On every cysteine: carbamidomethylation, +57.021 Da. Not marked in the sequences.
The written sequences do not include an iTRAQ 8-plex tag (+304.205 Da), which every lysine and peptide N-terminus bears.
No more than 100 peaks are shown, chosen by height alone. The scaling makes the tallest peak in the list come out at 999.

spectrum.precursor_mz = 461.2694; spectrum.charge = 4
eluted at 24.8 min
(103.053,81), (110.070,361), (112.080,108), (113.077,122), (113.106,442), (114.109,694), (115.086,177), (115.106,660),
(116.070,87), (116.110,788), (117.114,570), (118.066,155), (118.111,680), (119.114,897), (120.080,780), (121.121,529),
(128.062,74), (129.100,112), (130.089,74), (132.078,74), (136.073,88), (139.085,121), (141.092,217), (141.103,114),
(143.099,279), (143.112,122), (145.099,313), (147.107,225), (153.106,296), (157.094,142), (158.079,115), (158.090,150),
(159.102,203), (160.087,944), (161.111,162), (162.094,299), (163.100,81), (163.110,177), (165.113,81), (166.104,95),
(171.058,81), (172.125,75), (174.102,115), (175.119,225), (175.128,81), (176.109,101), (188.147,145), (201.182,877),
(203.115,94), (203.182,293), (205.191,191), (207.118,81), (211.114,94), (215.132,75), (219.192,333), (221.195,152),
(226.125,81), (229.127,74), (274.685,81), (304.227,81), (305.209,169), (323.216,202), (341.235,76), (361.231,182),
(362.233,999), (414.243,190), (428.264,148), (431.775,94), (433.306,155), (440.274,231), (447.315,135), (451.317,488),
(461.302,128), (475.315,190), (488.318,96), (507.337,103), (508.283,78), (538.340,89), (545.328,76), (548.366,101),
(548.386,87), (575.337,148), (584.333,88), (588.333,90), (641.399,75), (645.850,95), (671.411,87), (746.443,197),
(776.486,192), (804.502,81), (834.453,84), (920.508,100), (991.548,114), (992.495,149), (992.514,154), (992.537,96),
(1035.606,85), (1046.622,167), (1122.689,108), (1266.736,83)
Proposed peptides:
  GVDGSFLARPSK (probable)
PTMs: only the fixed ones | Molecular formula: C68[13C]14H136N22[15N]2O23 | Calculated monoisotopic mass: 1841.0621 Da | Error: -7.3 ppm | Backbone bonds with an ion: 7 of 11 | Protein's organism: Mus musculus | Order not shown by the fragments: V2-D3, G4-S5, A8-P10
Fragment annotation:
* 113.106 = reporter
* 114.109 = reporter
* 115.106 = reporter
* 116.110 = reporter
* 117.114 = reporter
* 118.111 = reporter
* 119.114 = reporter
* 121.121 = reporter
* 305.209 = cleaved tag
* 362.233 = b1
* 431.775 = y5 2+
* 433.306 = a2
* 451.317 = y1
* 488.318 = y6 2+
* 538.340 = y2
* 1122.689 = y7
* 1266.736 = y9

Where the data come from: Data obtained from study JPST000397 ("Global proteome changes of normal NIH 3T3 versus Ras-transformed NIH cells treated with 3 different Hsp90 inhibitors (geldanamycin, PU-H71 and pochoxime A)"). The sample comes from Mus musculus. Enzymatic digestion was performed using trypsin. The experiment used TripleTOF 5600 as its mass spectrometer.